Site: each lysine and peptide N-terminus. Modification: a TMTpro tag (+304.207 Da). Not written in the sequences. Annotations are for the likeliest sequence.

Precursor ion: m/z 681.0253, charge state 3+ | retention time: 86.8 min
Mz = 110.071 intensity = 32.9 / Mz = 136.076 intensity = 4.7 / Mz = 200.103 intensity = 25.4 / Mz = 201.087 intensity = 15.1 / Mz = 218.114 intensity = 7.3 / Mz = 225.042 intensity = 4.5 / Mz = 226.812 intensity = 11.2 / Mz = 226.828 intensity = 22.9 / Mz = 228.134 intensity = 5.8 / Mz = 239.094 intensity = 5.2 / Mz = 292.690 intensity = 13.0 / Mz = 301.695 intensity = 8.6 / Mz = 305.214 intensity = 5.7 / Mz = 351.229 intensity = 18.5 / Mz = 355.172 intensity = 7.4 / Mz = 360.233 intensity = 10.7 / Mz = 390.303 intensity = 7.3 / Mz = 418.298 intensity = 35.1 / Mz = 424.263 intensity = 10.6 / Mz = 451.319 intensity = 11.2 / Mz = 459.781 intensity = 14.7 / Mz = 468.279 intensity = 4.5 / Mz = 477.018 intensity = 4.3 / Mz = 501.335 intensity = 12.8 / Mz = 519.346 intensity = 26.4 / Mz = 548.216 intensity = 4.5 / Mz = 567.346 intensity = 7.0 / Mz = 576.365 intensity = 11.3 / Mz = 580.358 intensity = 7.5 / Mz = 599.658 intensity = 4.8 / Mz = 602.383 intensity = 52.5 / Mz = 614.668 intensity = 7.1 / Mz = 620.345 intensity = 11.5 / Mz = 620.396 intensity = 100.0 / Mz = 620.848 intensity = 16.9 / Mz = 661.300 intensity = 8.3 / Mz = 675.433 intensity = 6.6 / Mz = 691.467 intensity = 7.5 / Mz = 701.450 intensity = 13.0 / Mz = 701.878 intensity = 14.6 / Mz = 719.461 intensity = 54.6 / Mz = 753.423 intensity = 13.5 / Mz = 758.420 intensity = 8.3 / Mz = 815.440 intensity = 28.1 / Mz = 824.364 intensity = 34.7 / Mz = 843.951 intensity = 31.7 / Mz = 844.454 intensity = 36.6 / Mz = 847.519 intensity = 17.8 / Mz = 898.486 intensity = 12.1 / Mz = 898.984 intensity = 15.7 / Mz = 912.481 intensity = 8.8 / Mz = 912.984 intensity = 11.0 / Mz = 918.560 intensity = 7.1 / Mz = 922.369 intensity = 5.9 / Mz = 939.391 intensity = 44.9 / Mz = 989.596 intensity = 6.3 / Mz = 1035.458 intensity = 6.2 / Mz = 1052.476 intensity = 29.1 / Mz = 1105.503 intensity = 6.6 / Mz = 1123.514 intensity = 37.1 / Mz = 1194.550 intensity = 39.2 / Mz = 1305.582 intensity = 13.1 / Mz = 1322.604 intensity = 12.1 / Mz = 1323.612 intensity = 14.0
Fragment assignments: no assignments
What it could be: no confident match

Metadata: Proteolytic enzyme: trypsin. The data come from Orbitrap Fusion Lumos.